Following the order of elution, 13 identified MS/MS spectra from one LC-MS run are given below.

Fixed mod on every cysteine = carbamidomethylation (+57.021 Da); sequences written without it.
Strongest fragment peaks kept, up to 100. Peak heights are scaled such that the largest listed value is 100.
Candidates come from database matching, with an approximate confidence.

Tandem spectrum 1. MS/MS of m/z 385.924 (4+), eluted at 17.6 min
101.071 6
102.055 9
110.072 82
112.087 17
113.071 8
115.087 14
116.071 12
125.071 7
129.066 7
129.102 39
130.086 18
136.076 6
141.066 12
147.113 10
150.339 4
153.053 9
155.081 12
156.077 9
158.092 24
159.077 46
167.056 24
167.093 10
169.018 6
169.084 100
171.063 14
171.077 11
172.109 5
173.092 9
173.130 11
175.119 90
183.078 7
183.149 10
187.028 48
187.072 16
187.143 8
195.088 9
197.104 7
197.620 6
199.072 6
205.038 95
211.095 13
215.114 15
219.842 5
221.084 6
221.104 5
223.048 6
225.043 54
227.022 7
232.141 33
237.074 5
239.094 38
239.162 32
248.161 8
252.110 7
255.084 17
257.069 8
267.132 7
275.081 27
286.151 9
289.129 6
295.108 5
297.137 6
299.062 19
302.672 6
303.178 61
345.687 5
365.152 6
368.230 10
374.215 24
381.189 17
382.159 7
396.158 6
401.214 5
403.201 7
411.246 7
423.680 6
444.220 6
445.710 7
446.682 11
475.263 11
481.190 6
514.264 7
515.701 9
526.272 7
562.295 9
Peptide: DADGHGTHTSSTAAGR
Estimated confidence: 0.99
Modified residues: none
Calculated mass: 1539.6662 Da
From protein: Subtilisin-like protease SBT1.6 (SBT1.6, O49607)
Residues whose order the peaks leave open: D1-A2, D3-T7
What each peak is: imm. H at 110.072; imm. R-NH3 at 112.087; y1-NH3 at 158.092; a2 at 159.077; y1 at 175.119; b2 at 187.072; y2-NH3 at 215.114; y2 at 232.141; internal-GHG at 252.110; y3-NH3 at 286.151; y3 at 303.178; y4 at 374.215; b8²⁺ at 396.158; y9²⁺ at 444.220; b9²⁺ at 446.682; y5 at 475.263; b10-H2O²⁺ at 481.190; y6 at 562.295

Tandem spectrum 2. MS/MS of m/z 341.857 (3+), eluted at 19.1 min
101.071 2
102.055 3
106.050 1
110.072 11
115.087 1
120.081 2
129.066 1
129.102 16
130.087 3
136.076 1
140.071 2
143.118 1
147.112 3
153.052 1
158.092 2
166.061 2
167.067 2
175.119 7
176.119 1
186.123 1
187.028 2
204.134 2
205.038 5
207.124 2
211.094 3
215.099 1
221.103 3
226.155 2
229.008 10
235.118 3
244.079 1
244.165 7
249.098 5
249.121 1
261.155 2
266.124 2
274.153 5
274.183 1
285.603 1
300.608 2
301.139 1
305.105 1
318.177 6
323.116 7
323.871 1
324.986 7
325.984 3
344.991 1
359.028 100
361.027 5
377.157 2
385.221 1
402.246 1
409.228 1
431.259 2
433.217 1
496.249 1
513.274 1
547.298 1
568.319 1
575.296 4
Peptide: ETKPHLGGGK
Estimated confidence: 0.90
Modified residues: none
Calculated mass: 1022.5509 Da
Residues whose order the peaks leave open: E1-P4
What each peak is: a1 at 102.055; imm. H at 110.072; y1-H2O at 129.102; y1-NH3 at 130.087; y1 at 147.112; y2-H2O at 186.123; y2 at 204.134; y3 at 261.155; y4 at 318.177; y5 at 431.259; y6 at 568.319; b5-H2O at 575.296

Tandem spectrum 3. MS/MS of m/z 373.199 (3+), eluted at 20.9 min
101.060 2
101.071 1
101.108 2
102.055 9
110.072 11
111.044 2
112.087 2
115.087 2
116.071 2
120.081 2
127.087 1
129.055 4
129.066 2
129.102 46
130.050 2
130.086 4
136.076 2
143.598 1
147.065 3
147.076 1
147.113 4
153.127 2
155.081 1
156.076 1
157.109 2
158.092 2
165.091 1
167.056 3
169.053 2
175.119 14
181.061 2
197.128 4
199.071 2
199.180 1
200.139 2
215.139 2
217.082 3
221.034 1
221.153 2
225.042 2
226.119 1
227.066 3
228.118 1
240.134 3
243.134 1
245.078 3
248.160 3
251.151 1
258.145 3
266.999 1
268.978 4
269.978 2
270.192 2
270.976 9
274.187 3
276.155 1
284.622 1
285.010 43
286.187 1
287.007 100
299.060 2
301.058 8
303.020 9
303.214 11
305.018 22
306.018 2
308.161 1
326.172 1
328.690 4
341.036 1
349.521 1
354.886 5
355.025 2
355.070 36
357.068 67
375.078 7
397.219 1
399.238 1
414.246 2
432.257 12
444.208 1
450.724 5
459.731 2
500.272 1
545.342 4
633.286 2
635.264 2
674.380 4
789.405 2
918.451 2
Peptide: AKEDEIEKR
Estimated confidence: 0.90
Modified residues: none
Calculated mass: 1116.5775 Da
Residues whose order the peaks leave open: none
What each peak is: imm. K at 101.108; imm. E at 102.055; imm. R-NH3 at 112.087; y2-NH3²⁺ at 143.598; y1-H2O at 157.109; y1-NH3 at 158.092; y1 at 175.119; b2 at 200.139; y2-NH3 at 286.187; y2 at 303.214; y5-H2O²⁺ at 328.690; y8³⁺ at 349.521; y3-H2O at 414.246; y3 at 432.257; b4 at 444.208; y7-H2O²⁺ at 450.724; y7²⁺ at 459.731; y4 at 545.342; y5 at 674.380; y6 at 789.405; y7 at 918.451

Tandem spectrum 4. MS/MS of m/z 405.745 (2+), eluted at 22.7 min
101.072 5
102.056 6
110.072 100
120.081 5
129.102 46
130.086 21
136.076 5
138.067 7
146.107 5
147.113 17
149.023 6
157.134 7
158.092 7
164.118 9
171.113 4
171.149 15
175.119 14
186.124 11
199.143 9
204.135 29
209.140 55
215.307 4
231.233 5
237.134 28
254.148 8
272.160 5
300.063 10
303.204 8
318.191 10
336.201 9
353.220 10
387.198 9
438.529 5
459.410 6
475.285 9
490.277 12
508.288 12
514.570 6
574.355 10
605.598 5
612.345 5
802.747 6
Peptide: HVVATVGK
Estimated confidence: 0.98
Modified residues: none
Calculated mass: 809.4759 Da
Residues whose order the peaks leave open: H1-V2, A4-T5
What each peak is: imm. H at 110.072; y1-H2O at 129.102; y1-NH3 at 130.086; y1 at 147.113; internal-VA at 171.113; internal-VV-CO at 171.149; y2-H2O at 186.124; internal-VV at 199.143; y2 at 204.135; a2 at 209.140; b2 at 237.134; internal-VAT-H2O at 254.148; internal-VAT at 272.160; y3 at 303.204; b3-H2O at 318.191; b3 at 336.201; y5 at 475.285; b5-H2O at 490.277; b5 at 508.288; y6 at 574.355

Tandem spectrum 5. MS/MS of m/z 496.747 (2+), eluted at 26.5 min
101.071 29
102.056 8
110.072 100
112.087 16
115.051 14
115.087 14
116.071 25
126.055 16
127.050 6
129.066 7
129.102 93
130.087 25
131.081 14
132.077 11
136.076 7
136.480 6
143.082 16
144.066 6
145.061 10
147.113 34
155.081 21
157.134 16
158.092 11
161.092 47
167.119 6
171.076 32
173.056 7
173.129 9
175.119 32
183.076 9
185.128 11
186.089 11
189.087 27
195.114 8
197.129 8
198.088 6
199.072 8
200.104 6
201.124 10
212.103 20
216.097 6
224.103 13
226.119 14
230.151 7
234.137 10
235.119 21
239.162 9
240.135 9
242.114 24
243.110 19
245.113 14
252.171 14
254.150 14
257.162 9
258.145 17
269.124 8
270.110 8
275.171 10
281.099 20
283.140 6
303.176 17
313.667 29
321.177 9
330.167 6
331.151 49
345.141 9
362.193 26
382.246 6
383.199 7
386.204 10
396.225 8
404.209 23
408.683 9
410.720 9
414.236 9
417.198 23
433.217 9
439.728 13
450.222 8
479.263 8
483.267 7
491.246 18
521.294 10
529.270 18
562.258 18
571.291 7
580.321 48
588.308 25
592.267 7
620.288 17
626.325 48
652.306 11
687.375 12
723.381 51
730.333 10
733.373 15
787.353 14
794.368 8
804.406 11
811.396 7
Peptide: TSALESEQK
Estimated confidence: 0.99
Modified residues: none
Calculated mass: 991.4822 Da
Residues whose order the peaks leave open: T1-S2
What each peak is: imm. Q at 101.071; imm. E at 102.056; y1-H2O at 129.102; y1-NH3 at 130.087; y1 at 147.113; a2 at 161.092; b2-H2O at 171.076; b2 at 189.087; b3-H2O at 242.114; y2-H2O at 257.162; y2-NH3 at 258.145; y2 at 275.171; y3-H2O at 386.204; y3 at 404.209; y4 at 491.246; y5 at 620.288; y6 at 733.373; y7 at 804.406

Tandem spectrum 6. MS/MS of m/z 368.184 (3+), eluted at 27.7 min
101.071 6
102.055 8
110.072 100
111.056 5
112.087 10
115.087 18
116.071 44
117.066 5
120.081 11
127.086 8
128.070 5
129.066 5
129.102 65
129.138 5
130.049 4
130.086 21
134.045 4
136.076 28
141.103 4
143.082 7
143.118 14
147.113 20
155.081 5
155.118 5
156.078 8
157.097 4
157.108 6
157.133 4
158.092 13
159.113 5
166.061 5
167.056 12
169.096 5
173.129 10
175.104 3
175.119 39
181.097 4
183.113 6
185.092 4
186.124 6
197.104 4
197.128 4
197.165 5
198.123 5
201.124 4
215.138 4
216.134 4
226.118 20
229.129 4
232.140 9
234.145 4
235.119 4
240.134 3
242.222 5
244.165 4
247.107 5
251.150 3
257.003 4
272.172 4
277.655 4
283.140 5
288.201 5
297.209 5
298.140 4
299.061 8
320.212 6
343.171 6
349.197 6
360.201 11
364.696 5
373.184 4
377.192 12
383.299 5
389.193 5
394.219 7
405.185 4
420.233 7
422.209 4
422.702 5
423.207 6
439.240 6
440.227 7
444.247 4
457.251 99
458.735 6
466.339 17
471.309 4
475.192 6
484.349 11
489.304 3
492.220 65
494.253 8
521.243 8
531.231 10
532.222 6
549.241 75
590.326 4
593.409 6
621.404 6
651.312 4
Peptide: RGYDGPPQGR
Estimated confidence: 0.99
Modified residues: none
Calculated mass: 1101.5316 Da
Residues whose order the peaks leave open: R1-Y3
What each peak is: imm. Q at 101.071; imm. R-NH3 at 112.087; imm. Y at 136.076; y1-H2O at 157.108; y1-NH3 at 158.092; y1 at 175.119; b2-NH3 at 197.104; y4²⁺ at 229.129; y2 at 232.140; y5²⁺ at 277.655; internal-PQG at 283.140; y3-NH3 at 343.171; a3 at 349.197; y3 at 360.201; b3 at 377.192; y4-H2O at 439.240; y4-NH3 at 440.227; y4 at 457.251; b4-NH3 at 475.192; b4 at 492.220; a5 at 521.243; b5-H2O at 531.231; b5 at 549.241

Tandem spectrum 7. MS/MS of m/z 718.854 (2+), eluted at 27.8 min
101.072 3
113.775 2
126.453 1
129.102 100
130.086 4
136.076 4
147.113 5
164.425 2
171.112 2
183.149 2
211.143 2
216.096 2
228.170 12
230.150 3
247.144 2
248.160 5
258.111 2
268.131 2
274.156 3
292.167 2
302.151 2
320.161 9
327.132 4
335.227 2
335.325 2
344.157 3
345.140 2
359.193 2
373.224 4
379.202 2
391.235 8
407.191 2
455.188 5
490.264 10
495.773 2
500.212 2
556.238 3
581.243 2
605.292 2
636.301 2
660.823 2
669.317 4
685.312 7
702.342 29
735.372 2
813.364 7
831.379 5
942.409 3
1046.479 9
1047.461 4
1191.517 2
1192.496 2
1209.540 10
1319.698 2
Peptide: VKYSQEPDNQTK
Estimated confidence: 0.99
Modified residues: none
Calculated mass: 1435.6943 Da
Residues whose order the peaks leave open: S4-Q5, N9-Q10
What each peak is: imm. Q at 101.072; y1-H2O at 129.102; y1-NH3 at 130.086; imm. Y at 136.076; y1 at 147.113; b2-NH3 at 211.143; internal-SQ at 216.096; b2 at 228.170; y2-H2O at 230.150; y2 at 248.160; internal-QE at 258.111; internal-KY at 292.167; internal-PDN at 327.132; internal-NQT at 344.157; internal-SQE at 345.140; y3-NH3 at 359.193; b3-H2O at 373.224; b3 at 391.235; y7-H2O²⁺ at 407.191; internal-PDNQ at 455.188; y4 at 490.264; internal-PDNQT at 556.238; y5 at 605.292; y11²⁺ at 669.317; y6-NH3 at 685.312; y6 at 702.342; b6 at 735.372; y7-H2O at 813.364; y7 at 831.379; y8-NH3 at 942.409; y9 at 1046.479; y10-H2O at 1191.517; y10-NH3 at 1192.496; y10 at 1209.540

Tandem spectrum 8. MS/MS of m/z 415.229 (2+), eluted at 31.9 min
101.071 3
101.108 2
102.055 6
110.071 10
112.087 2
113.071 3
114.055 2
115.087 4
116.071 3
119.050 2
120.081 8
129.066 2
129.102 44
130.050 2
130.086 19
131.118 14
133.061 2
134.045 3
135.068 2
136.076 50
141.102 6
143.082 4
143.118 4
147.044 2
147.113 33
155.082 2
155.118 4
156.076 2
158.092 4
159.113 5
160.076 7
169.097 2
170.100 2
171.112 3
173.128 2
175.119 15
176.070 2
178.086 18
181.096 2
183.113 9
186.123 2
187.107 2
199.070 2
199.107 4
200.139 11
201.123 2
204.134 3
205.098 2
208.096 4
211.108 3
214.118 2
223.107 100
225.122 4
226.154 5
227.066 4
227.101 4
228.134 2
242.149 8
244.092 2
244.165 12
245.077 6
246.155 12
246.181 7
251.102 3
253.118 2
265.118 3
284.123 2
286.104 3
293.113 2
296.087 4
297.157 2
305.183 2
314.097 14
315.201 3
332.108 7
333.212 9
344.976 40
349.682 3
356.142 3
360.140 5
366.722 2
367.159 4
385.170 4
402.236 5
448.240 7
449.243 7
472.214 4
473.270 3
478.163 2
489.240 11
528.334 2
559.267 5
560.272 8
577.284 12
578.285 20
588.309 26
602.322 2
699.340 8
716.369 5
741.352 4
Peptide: LQVNEAR
Estimated confidence: 0.90
Modified residues: none
Calculated mass: 828.4454 Da
Residues whose order the peaks leave open: N4-E5
What each peak is: imm. Q at 101.071; imm. E at 102.055; imm. R-NH3 at 112.087; y1-NH3 at 158.092; y1 at 175.119; b2-NH3 at 225.122; b2 at 242.149; y2 at 246.155; y6-H2O²⁺ at 349.682; y4-NH3 at 472.214; y4 at 489.240; y5 at 588.309; y6-NH3 at 699.340; y6 at 716.369

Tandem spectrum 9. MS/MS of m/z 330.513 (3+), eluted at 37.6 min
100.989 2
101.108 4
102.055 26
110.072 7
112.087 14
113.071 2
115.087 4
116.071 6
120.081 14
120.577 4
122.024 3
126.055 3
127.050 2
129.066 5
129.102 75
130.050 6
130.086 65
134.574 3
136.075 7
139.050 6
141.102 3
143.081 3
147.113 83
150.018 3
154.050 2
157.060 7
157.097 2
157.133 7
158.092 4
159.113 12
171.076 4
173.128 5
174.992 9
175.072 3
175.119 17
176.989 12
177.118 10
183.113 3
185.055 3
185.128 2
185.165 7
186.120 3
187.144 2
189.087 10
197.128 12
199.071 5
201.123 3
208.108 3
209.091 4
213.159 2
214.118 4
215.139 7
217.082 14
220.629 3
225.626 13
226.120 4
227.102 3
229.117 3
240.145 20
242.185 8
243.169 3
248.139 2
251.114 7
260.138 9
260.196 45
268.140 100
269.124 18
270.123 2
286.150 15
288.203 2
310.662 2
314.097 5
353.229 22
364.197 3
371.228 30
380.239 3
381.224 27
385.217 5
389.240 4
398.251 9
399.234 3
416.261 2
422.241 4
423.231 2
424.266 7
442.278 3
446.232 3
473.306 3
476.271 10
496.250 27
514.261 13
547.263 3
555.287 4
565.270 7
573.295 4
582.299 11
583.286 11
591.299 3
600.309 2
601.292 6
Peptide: ERLDSELK
Estimated confidence: 0.99
Modified residues: none
Calculated mass: 988.5189 Da
Residues whose order the peaks leave open: E1-R2
What each peak is: imm. K at 101.108; a1 at 102.055; imm. R-NH3 at 112.087; y1-H2O at 129.102; y1-NH3 at 130.086; b2-H2O²⁺ at 134.574; y1 at 147.113; y3-H2O²⁺ at 186.120; internal-SE-CO at 189.087; internal-SE-H2O at 199.071; internal-LD-CO at 201.123; internal-SE at 217.082; internal-LD at 229.117; y2-H2O at 242.185; y2-NH3 at 243.169; y2 at 260.196; b2-H2O at 268.140; b2-NH3 at 269.124; b2 at 286.150; y3-H2O at 371.228; b3-H2O at 381.224; internal-RLD at 385.217; y3 at 389.240; b3 at 399.234; y4 at 476.271; b4-H2O at 496.250; b4 at 514.261; a5 at 573.295; b5-H2O at 583.286; y5 at 591.299; b5 at 601.292

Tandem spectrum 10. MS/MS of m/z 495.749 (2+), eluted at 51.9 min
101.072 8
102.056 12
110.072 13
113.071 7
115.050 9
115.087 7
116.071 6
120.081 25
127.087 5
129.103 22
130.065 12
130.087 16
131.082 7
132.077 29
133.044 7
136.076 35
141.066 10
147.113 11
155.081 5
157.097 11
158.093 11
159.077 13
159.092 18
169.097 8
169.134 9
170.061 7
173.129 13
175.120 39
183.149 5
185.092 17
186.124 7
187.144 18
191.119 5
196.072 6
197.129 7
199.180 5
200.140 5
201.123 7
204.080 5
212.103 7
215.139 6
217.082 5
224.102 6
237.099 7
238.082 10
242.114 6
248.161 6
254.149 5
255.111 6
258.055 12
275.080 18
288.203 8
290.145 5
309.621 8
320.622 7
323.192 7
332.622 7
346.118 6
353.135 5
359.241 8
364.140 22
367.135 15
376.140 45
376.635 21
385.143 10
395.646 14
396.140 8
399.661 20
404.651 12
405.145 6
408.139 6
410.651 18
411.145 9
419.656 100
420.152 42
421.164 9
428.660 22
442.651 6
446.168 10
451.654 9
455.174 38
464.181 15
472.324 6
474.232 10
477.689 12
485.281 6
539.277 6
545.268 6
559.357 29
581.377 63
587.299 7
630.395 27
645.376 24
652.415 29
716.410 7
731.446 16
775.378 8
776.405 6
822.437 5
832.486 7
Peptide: NCAPIM[Oxidation]LR
Estimated confidence: 0.85
Modified residues: oxidation on M6
Calculated mass: 989.4787 Da
Residues whose order the peaks leave open: N1-C2, P4-M6
What each peak is: imm. C(cam) at 133.044; y1-NH3 at 158.093; y1 at 175.120; b2-NH3 at 258.055; b2 at 275.080; y2 at 288.203; y5²⁺ at 323.192; b3 at 346.118; y5-CH4SO at 581.377; y5 at 645.376; y6-CH4SO at 652.415; y6 at 716.410

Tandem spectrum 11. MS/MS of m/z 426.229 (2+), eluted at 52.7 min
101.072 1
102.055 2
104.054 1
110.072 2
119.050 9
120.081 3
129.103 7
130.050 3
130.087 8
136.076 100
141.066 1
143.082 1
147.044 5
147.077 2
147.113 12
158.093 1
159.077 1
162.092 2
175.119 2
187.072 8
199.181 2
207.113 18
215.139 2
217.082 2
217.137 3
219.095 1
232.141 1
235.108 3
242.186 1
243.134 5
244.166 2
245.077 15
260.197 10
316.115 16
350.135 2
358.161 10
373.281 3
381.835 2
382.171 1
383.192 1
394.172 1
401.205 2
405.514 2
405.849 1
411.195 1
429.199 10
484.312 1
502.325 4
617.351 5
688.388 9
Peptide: YADELIK
Estimated confidence: 0.98
Modified residues: none
Calculated mass: 850.4436 Da
Residues whose order the peaks leave open: none
What each peak is: imm. E at 102.055; y1-H2O at 129.103; y1-NH3 at 130.087; imm. Y at 136.076; y1 at 147.113; internal-AD-CO at 159.077; internal-AD at 187.072; a2 at 207.113; internal-EL-CO at 215.139; internal-DE-CO at 217.082; b2 at 235.108; y2-H2O at 242.186; internal-EL at 243.134; internal-DE at 245.077; y2 at 260.197; internal-ADE at 316.115; b3 at 350.135; internal-DEL at 358.161; y3 at 373.281; internal-ADEL at 429.199; y4-H2O at 484.312; y4 at 502.325; y5 at 617.351; y6 at 688.388

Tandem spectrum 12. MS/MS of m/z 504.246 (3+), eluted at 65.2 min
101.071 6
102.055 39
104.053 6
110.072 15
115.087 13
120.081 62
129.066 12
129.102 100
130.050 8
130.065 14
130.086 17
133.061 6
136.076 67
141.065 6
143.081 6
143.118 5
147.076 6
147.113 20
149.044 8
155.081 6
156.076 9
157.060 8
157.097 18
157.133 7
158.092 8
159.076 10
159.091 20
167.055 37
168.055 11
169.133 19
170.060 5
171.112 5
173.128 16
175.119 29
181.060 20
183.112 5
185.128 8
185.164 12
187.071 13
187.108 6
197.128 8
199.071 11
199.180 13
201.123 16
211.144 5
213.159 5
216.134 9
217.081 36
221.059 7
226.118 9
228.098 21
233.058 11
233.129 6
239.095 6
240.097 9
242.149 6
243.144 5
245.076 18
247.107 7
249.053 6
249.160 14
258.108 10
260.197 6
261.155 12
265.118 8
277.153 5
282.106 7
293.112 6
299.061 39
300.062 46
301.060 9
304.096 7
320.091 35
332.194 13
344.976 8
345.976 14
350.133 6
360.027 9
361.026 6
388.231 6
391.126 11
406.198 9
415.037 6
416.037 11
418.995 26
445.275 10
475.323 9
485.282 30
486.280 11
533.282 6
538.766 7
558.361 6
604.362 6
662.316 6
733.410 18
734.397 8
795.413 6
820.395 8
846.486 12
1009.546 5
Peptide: DEAGEYLEESKLK
Estimated confidence: 0.99
Modified residues: none
Calculated mass: 1509.7199 Da
Residues whose order the peaks leave open: D1-E2, A3-E5, S10-K11
What each peak is: imm. E at 102.055; y1-H2O at 129.102; y1-NH3 at 130.086; imm. Y at 136.076; y1 at 147.113; a2 at 217.081; b2 at 245.076; y2 at 260.197; y4 at 475.323; y5 at 604.362; y6 at 733.410; y7 at 846.486; y8 at 1009.546

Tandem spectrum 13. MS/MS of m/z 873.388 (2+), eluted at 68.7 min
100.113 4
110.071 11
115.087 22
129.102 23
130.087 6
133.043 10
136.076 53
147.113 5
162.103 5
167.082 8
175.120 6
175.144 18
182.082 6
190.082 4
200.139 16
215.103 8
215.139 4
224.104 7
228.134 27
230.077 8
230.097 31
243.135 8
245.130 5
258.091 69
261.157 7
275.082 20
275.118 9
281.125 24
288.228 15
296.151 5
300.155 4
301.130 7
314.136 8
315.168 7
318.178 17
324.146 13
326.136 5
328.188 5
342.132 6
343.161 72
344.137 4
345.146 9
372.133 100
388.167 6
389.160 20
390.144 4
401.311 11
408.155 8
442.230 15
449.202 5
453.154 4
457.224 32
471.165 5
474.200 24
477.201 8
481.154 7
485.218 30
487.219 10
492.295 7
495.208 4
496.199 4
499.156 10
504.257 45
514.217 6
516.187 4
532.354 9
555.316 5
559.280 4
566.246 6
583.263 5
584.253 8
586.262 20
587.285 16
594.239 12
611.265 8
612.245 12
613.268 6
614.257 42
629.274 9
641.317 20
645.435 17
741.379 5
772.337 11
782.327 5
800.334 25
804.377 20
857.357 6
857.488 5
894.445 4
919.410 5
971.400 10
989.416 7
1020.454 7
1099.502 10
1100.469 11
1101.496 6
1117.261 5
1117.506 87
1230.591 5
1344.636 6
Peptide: GSPCNIPTDYHWGNK
Estimated confidence: 0.99
Modified residues: only the fixed ones
Calculated mass: 1744.7628 Da
From protein: Proline-rich extensin-like family protein (AXX17_At2g40630, A0A178VNN8)
Residues whose order the peaks leave open: G1-C4
What each peak is: imm. H at 110.071; y1-H2O at 129.102; y1-NH3 at 130.087; imm. C(cam) at 133.043; imm. Y at 136.076; y1 at 147.113; b3-H2O at 224.104; y2 at 261.157; internal-PTD at 314.136; y3 at 318.178; internal-PCN at 372.133; internal-CNI at 388.167; internal-PTDY at 477.201; internal-PCNI at 485.218; internal-HWGN at 495.208; b5-NH3 at 499.156; y4 at 504.257; b5 at 516.187; b6-H2O at 611.265; b6-NH3 at 612.245; internal-PTDYH at 614.257; b6 at 629.274; y5 at 641.317; b14²⁺ at 800.334; y6 at 804.377; y7 at 919.410; y8 at 1020.454; y9-H2O at 1099.502; y9 at 1117.506; y10 at 1230.591; y11 at 1344.636

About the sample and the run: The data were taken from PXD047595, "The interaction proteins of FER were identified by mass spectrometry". The sample was prepared from Arabidopsis thaliana. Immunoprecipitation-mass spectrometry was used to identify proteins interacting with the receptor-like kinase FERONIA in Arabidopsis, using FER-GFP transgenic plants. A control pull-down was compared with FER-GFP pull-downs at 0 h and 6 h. The digesting enzyme was trypsin. Fragmentation: HCD; instrument: Q Exactive Plus.